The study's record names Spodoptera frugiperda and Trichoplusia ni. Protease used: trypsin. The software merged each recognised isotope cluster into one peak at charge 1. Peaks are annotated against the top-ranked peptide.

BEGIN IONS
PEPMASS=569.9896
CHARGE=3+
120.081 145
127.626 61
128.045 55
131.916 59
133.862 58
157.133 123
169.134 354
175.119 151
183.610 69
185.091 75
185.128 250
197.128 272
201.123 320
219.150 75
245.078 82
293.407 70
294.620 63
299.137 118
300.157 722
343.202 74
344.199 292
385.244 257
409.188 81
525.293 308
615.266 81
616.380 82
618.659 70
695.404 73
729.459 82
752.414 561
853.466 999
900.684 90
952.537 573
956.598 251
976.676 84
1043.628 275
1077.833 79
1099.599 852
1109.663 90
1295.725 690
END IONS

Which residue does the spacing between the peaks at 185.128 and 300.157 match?
Observed 115.029, residue mass 115.027, matched to aspartate (D).

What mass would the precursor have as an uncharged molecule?
First m/z − 1.00728, then × 3: 1706.947 Da.

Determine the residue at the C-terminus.
Arginine (R)

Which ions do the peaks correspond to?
{"175.119": "y1", "525.293": "y5", "695.404": "y7", "752.414": "y8", "853.466": "y9", "952.537": "y10", "1099.599": "y11", "1295.725": "y13", "185.128": "b2", "300.157": "b3", "157.133": "a2", "169.134": "int(PV-CO)", "197.128": "int(PV)", "201.123": "int(VT)", "344.199": "int(PVF)", "120.081": "immonium F"}

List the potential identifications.
LADIPVFVTGGIGGVHR, probability 0.99